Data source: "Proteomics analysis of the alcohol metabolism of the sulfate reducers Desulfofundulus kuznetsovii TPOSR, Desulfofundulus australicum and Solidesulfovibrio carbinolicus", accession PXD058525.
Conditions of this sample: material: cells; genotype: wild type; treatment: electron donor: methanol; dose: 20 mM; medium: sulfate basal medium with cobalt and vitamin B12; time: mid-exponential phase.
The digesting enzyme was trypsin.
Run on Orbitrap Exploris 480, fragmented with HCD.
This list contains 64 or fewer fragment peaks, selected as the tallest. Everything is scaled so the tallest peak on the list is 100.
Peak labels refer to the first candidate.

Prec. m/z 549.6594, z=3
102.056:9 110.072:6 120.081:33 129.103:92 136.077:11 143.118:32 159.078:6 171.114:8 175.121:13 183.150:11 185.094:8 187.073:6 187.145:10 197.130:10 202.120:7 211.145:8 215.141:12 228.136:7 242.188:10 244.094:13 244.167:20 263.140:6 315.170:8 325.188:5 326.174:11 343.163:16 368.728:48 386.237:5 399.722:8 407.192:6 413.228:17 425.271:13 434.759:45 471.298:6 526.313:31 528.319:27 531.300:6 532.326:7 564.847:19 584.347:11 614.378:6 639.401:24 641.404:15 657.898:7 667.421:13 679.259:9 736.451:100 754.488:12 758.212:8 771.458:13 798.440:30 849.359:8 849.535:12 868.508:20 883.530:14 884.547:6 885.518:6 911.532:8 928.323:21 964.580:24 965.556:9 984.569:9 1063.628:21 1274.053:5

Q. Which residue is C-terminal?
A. Arginine (R)

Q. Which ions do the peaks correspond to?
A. {"110.072": "imm. H", "175.121": "y1+", "228.136": "internal AGV", "242.188": "b2+", "244.094": "internal DAG", "315.170": "internal KDA", "326.174": "internal DLP", "343.163": "internal DAGV", "368.728": "y6++", "399.722": "b8++", "413.228": "y3+", "425.271": "y7++", "526.313": "y4+", "532.326": "y9++", "584.347": "b6+", "639.401": "y5+", "736.451": "y6+", "798.440": "b8+", "849.535": "y7+", "911.532": "b9+", "1063.628": "y9+"}

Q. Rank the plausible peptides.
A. LKDAGVVDLPLLHTR - 99%
Likely co-fragmented peptide: LTELIGPLGGK, 2+, precursor 549.34. Ions: b2+ 215.141, y5+ 471.298, y6+ 528.319, y7+ 641.404, y8+ 754.488, y9+ 883.530